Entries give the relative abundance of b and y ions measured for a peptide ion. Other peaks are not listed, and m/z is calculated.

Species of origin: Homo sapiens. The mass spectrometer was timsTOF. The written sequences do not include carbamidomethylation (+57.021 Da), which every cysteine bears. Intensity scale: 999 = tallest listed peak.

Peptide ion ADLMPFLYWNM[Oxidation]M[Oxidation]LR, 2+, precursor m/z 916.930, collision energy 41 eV
[288.203, 999] y2
[300.155, 846] b3
[431.196, 902] b4
[435.238, 430] y3
[528.249, 736] b5
[582.274, 715] y4
[675.317, 319] b6
[696.317, 618] y5
[788.401, 562] b7
[882.396, 853] y6
[951.464, 486] b8
[1045.459, 853] y7
[1158.543, 611] y8
[1305.612, 278] y9
[1398.622, 291] b11
[1402.665, 728] y10

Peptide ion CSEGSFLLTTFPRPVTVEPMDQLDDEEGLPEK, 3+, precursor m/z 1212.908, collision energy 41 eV
[373.208, 999] y3
[486.292, 175] y4
[521.166, 321] b5
[543.314, 685] y5
[668.234, 447] b6
[748.864, 447] b13^2+
[781.319, 412] b7
[808.361, 789] y14^2+
[894.403, 454] b8
[916.426, 349] y8
[946.982, 510] b17^2+
[995.450, 454] b9
[1011.504, 433] b18^2+
[1031.453, 293] y9
[1096.498, 259] b10
[1149.052, 573] y20^2+
[1197.578, 657] y21^2+
[1271.113, 643] y22^2+
[1272.595, 391] y11
[1321.636, 866] y23^2+
[1361.149, 552] b24^2+
[1372.160, 321] y24^2+
[1387.622, 189] y12
[1428.702, 349] y25^2+
[1485.244, 496] y26^2+
[1496.720, 349] b13
[1630.805, 517] y29^2+
[1632.757, 286] b29^2+

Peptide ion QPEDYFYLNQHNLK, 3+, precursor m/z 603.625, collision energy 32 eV
[260.197, 495] y2
[355.161, 268] b3
[374.240, 712] y3
[377.204, 462] y6^2+
[433.746, 379] y7^2+
[511.299, 597] y4
[515.277, 375] y8^2+
[588.812, 666] y9^2+
[639.357, 999] y5
[670.343, 171] y10^2+
[718.318, 416] b11^2+
[727.857, 370] y11^2+
[753.400, 851] y6
[780.320, 139] b6
[792.378, 287] y12^2+
[831.881, 389] b13^2+
[866.484, 236] y7
[1029.548, 407] y8
[1176.616, 250] y9

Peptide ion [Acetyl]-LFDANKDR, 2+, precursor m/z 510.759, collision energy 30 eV
[290.146, 382] y2
[303.170, 96] b2
[418.197, 310] b3
[418.241, 470] y3
[489.234, 147] b4
[532.284, 330] y4
[603.277, 283] b5
[603.321, 844] y5
[718.348, 999] y6
[846.399, 231] b7
[865.416, 832] y7

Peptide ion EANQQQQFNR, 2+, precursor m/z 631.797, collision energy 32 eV
[289.162, 257] y2
[315.130, 240] b3
[436.230, 529] y3
[443.188, 101] b4
[564.289, 709] y4
[571.247, 293] b5
[692.347, 999] y5
[699.306, 134] b6
[820.406, 533] y6
[827.364, 72] b7
[948.465, 400] y7
[1062.508, 180] y8
[1133.545, 58] y9

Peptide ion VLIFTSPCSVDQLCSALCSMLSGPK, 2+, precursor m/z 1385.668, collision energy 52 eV
[501.303, 430] y5
[574.360, 689] b5
[632.344, 739] y6
[661.392, 579] b6
[719.376, 999] y7
[1104.576, 250] b10
[1150.559, 480] y11
[1347.661, 769] b12

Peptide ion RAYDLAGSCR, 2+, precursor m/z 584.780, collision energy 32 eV
[479.203, 528] y4
[506.236, 619] b4
[550.240, 331] y5
[619.320, 823] b5
[663.324, 274] y6
[690.357, 471] b6
[747.378, 999] b7
[834.410, 457] b8
[1012.452, 331] y9